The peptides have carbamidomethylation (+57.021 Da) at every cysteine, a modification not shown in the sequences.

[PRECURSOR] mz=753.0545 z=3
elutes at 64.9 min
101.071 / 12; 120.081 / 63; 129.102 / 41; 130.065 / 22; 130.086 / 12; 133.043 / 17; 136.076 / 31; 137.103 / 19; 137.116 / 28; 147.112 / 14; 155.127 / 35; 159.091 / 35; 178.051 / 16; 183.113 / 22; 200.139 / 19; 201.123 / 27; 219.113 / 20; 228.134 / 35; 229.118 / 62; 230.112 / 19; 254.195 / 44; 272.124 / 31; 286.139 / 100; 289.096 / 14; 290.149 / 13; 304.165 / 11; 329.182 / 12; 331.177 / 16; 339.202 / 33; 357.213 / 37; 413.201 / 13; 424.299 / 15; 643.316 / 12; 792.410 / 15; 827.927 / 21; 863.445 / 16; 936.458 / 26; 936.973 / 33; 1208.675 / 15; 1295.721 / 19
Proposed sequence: IDGVFAACQSGSFDK(+8)LEAVVK(+8) [0.99]
Mods: a heavy SILAC label on K15 and a heavy SILAC label on K21
Calculated monoisotopic mass: 2256.1431 Da
Precursor mass error: -0.6 ppm
Matched intensity: 59%
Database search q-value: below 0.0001
Measured neutral mass: 2256.142 Da
Fragment ions:
286.139 → b3+
120.081 → immonium F
229.118 → b2+
254.195 → y2+
155.127 → y1+
936.973 → y17++
272.124 → int DGV
137.116 → y1-H2O+
201.123 → a2+
827.927 → y15++
219.113 → int FA
1295.721 → y12+
133.043 → immonium C(cam)
863.445 → y16++
1208.675 → y11+
424.299 → y4+
792.410 → y14++
289.096 → int CQ
290.149 → int FAA
101.071 → immonium Q
304.165 → int GVF

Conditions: Sample organism: Homo sapiens. Experimental condition: strain: HEK293T; material: nuclear extract pull-down; extract: mononucleosome pull-down, in-gel digest; bait: H2AK119ub1 mononucleosome and unmodified H2A mononucleosome mixed. The protein sample was treated with trypsin for digestion. Fragmentation was carried out by HCD, with Q Exactive as the instrument.